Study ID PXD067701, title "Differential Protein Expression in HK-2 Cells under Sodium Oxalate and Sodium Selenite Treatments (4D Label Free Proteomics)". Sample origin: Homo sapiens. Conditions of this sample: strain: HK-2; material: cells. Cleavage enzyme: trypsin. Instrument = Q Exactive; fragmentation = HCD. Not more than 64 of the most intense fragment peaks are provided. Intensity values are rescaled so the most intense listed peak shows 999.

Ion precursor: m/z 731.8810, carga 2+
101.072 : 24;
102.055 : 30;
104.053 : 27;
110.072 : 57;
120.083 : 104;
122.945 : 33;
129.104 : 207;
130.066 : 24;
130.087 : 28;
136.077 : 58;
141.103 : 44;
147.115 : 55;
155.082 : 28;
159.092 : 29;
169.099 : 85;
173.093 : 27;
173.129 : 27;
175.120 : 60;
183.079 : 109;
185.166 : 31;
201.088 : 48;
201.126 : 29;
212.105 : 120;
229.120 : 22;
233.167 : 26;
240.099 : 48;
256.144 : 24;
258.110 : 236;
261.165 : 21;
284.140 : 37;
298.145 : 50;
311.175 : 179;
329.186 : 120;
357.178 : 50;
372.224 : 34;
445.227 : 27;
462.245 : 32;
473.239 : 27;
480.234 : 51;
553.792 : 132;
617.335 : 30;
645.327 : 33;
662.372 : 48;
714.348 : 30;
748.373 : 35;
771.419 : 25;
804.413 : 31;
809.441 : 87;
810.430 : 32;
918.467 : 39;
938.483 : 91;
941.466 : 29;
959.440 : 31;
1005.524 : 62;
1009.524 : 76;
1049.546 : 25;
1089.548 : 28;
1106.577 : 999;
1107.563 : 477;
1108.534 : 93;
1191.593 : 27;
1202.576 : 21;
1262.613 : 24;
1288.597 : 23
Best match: EAGVPAEFSIWTR, high
Mods: none
Formula: C67H99N17O20
Calculated mass: 1461.7252 Da
Precursor error: +15.2 ppm
Share of listed intensity explained: 55%
Bonds covered: 9 of 12
Order not shown by the fragments: E1-A2, S9-I10, W11-T12
Explained peaks: 175.120 is y1+ | 462.245 is y3+ | 662.372 is y5+ | 809.441 is y6+ | 938.483 is y7+ | 1009.524 is y8+ | 1106.577 is y9+ | 553.792 is y9++ | 201.088 is b2+ | 258.110 is b3+ | 357.178 is b4+ | 445.227 is y3-NH3+ | 645.327 is y5-NH3+ | 1089.548 is y9-NH3+ | 183.079 is b2-H2O+ | 240.099 is b3-H2O+ | 102.055 is a1+ | 173.093 is a2+ | 329.186 is a4+ | 141.103 is internal PA-CO | 169.099 is internal PA | 173.129 is internal SI-CO | 201.126 is internal SI | 298.145 is internal PAE | 120.083 is immonium F | 159.092 is immonium W